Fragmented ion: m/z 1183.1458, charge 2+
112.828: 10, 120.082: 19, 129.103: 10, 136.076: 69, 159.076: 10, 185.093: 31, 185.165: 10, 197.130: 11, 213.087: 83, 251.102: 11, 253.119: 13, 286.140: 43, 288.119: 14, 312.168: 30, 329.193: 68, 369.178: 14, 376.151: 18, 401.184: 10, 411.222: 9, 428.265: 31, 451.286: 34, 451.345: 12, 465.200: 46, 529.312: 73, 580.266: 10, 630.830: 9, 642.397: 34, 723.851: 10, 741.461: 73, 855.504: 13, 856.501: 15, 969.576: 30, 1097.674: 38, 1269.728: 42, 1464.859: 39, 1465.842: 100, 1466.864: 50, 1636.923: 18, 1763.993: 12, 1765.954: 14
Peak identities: a(2)+ (159.076); internal PV (197.130); b(3)+ (286.140); y(3)-NH3+ (312.168); y(3)+ (329.193); internal PVGD (369.178); y(4)+ (428.265); y(5)+ (529.312); y(6)+ (642.397); y(7)+ (741.461); y(8)+ (856.501); y(9)+ (969.576); y(10)+ (1097.674); y(12)+ (1269.728); y(14)+ (1465.842); y(16)+ (1636.923)
Ranking: {"ADVLTTGAGNPVGDKLN[Deamidated]VITVGPR": "99%"}
Chemical formula: C102H173N29O35
Error: +5.1 ppm
Bonds covered: 12 of 23
From protein: Catalase (CAT, P04040)
Location: 24-47
Precursor neutral mass: 2364.277 Da
Residues the ladder does not order: A1-V3, L4-A8, G9-N10, P11-V12, G13-D14, G22-R24

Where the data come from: The material is from Homo sapiens. Proteins were cut into peptides with trypsin. Fragmentation = HCD.